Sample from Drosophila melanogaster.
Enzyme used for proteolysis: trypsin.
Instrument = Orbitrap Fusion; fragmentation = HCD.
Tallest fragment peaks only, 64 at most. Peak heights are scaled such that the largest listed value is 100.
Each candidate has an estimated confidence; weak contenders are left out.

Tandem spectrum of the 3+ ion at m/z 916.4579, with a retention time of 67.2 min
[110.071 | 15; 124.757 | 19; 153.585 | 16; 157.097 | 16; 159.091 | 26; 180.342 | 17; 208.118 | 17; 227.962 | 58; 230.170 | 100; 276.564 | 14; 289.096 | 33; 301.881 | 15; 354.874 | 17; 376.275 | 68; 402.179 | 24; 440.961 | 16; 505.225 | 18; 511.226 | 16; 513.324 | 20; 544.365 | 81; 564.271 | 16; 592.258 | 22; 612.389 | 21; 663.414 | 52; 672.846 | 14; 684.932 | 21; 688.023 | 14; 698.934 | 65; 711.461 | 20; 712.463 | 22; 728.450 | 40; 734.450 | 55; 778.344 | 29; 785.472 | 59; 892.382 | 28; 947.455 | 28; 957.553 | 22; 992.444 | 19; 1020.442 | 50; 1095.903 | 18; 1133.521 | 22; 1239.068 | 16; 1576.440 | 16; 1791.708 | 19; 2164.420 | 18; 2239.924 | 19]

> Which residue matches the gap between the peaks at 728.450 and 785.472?
Delta = 57.022; match: glycine (G) (residue mass 57.021).

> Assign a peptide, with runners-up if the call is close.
{"[TMT6plex]-C[Carbamidomethyl]DSWNQIC[Carbamidomethyl]QLQQTAGPSPAK[TMT6plex]": 0.99}

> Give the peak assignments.
159.09 → Imm-W
230.17 → tag ion
376.28 → y1
402.18 → internal QIC[Carbamidomethyl]
505.23 → b2
544.37 → y3
564.27 → a3
592.26 → b3
728.45 → y5
778.34 → b4
785.47 → y6
892.38 → b5
957.55 → y8
992.44 → a6
1020.44 → b6
1133.52 → b7

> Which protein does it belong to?
Uncharacterized protein, isoform T (CG3950, M9PDW8), residues 4804 to 4823 (not unique: other genes encoding it, 3).

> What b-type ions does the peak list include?
b2, b3, b4, b5, b6 and b7.

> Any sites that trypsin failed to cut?
None were missed.